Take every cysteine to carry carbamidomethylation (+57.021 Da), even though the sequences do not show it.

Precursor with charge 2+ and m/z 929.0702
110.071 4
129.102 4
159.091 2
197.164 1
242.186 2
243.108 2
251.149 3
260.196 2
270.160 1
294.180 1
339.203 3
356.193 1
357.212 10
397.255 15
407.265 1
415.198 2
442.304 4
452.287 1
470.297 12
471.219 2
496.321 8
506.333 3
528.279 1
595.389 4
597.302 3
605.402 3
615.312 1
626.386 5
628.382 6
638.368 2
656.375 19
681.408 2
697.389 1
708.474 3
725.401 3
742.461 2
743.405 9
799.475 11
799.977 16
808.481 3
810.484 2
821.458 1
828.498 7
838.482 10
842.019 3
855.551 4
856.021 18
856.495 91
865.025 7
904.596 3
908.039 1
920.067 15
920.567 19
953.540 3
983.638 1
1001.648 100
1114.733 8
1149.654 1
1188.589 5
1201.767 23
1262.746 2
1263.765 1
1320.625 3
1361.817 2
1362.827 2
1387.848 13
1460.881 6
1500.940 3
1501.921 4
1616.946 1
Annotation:
m/z 260.196: y2
m/z 397.255: y3
m/z 496.321: y4
m/z 595.389: y5
m/z 708.474: y6
m/z 904.596: y8
m/z 1001.648: y9
m/z 1114.733: y10
m/z 1201.767: y11
m/z 1387.848: y12
m/z 1500.940: y13
m/z 808.481: y14²⁺
m/z 865.025: y15²⁺
m/z 242.186: b2
m/z 357.212: b3
m/z 470.297: b4
m/z 656.375: b5
m/z 743.405: b6
m/z 856.495: b7
m/z 953.540: b8
m/z 1149.654: b10
m/z 1262.746: b11
m/z 1361.817: b12
m/z 681.408: b12²⁺
m/z 1460.881: b13
m/z 799.475: b14²⁺
m/z 856.021: b15²⁺
m/z 129.102: y1-H2O
m/z 742.461: y13-NH3²⁺
m/z 339.203: b3-H2O
m/z 452.287: b4-H2O
m/z 638.368: b5-H2O
m/z 725.401: b6-H2O
m/z 838.482: b7-H2O
m/z 442.304: a4
m/z 628.382: a5
m/z 828.498: a7
m/z 920.067: prec-H2O²⁺
m/z 251.149: int HL
m/z 294.180: int PPV
m/z 407.265: int LPPV
m/z 415.198: int DLW
m/z 506.333: int PPVLV
m/z 528.279: int LDLW
m/z 605.402: int PPVLVV
m/z 110.071: imm. H
m/z 159.091: imm. W
m/z 799.977: b14²⁺ M+1
m/z 920.567: prec-H2O²⁺ M+1
m/z 1362.827: b12 M+1
Call: KLDLWSLPPVLVVHLK - 99%
Mods: none | Precursor error: -1.6 ppm | Share of listed intensity explained: 92% | Bond coverage: 14 of 15 | From protein: Ubiquitin carboxyl-terminal hydrolase 15 (USP15, Q9Y4E8) | Residues: 821-836 | Protein's organism: Homo sapiens | Precursor neutral mass: 1856.126 Da | Order taken from the database: P9-V10

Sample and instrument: The specimen is from Homo sapiens. Digested with trypsin. Precursor fragmentation: HCD.